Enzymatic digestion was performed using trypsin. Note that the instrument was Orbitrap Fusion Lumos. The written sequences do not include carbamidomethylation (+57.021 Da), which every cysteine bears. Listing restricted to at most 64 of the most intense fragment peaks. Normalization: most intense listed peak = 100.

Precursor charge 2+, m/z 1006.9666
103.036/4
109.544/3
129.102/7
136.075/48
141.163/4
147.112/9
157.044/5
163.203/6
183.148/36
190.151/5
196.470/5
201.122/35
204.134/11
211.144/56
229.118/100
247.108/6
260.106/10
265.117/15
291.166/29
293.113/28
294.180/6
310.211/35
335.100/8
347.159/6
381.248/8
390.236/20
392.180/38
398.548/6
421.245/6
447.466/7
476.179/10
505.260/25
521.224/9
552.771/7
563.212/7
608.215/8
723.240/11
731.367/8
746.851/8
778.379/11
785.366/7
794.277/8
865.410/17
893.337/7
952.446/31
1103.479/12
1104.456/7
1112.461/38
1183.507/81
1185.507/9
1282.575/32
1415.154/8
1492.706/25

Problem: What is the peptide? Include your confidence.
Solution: VEYEPLVACSSCLDVSGK
Reliability: secure, 99%
Other contenders: none close

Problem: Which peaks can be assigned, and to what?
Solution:
| m/z | ion |
|---|---|
| 229.118 | b2 |
| 1183.507 | y11 |
| 211.144 | internal PL |
| 136.075 | imm. Y |
| 392.180 | b3 |
| 1112.461 | y10 |
| 183.148 | internal PL-CO |
| 310.211 | internal PLV |
| 201.122 | a2 |
| 1282.575 | y12 |
| 952.446 | y9 |
| 291.166 | y3 |
| 293.113 | internal EY |
| 505.260 | y5 |
| 1492.706 | y14 |
| 390.236 | y4 |
| 865.410 | y8 |
| 265.117 | internal EY-CO |
| 204.134 | y2 |
| 778.379 | y7 |
| 476.179 | internal SCLD |
| 521.224 | b4 |
| 147.112 | y1 |
| 746.851 | y14^2 |
| 381.248 | internal PLVA |
| 335.100 | internal CSS |
| 731.367 | b6 |
| 129.102 | y1-H2O |

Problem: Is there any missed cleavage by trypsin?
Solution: Zero.

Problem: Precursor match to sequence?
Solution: theoretical_mz=1006.9688; error=-2.2 ppm.